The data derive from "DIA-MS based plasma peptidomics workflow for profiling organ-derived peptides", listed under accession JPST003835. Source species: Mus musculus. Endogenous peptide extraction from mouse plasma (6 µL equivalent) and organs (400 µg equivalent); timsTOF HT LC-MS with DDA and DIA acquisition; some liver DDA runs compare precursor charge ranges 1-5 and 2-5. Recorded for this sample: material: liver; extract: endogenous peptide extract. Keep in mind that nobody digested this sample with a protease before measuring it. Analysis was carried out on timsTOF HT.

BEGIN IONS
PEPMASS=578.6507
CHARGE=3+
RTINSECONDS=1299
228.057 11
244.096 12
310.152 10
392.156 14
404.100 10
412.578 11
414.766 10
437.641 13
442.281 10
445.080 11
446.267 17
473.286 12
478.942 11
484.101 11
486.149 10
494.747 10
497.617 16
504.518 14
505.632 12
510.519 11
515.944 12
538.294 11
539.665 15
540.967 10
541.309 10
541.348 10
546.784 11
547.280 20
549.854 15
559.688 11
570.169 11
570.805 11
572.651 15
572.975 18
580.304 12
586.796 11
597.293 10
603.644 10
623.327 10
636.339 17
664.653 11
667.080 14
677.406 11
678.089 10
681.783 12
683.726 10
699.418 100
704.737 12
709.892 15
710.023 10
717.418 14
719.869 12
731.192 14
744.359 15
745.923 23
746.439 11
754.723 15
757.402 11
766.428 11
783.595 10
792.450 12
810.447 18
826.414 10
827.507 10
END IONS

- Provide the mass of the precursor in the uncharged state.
  By the relation M = (m/z − 1.00728) × 3, M is 1732.930 Da.

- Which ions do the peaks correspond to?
  y4 = 442.281, y5 +V = 541.348, y7 +GT = 699.418, y8 +K = 827.507, y13²⁺ = 717.418, y14²⁺ +G = 745.923, y15²⁺ +E = 810.447, b2 +NE = 244.096, b6 = 597.293, b7 +F = 744.359, b10²⁺ +YKG = 546.784, precursor-H2O³⁺ = 572.651, precursor-NH3³⁺ = 572.975

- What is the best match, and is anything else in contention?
  NEGPKAFYKGTVPRLG, 99%

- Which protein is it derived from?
  Tricarboxylate transport protein, mitochondrial (Slc25a1, Q8JZU2), residues 269 to 284.

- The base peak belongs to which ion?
  What appears at m/z 699.418 is y7, namely the last 7 residues (GTVPRLG), charge 1+.